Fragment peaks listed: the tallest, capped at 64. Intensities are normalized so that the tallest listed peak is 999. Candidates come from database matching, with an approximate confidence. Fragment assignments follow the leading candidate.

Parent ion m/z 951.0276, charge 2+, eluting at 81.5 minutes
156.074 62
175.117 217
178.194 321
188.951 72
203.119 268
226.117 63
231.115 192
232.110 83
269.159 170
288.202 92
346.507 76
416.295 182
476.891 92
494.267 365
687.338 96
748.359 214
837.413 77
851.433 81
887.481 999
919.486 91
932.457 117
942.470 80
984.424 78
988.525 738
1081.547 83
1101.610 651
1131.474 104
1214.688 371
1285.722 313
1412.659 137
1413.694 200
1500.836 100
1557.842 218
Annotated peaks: y1 = 175.117 | y2 = 288.202 | y3 = 416.295 | y8 = 887.481 | y9 = 988.525 | y10 = 1101.610 | y11 = 1214.688 | y12 = 1285.722 | y14 = 1500.836 | y15 = 1557.842 | b2 = 231.115 | b7 = 687.338 | a2 = 203.119
Putative peptide: MVLGSQALLTPTSADKLR, 99%
Mods: none
Share of listed intensity explained: 63%
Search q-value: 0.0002
Observed mass: 1900.041 Da
Peptide ends: one end was not made by the enzyme

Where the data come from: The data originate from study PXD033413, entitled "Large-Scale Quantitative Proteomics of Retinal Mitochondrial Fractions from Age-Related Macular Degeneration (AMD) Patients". Species: Homo sapiens. Digestion: trypsin. The experiment used Orbitrap Fusion Lumos as its mass spectrometer.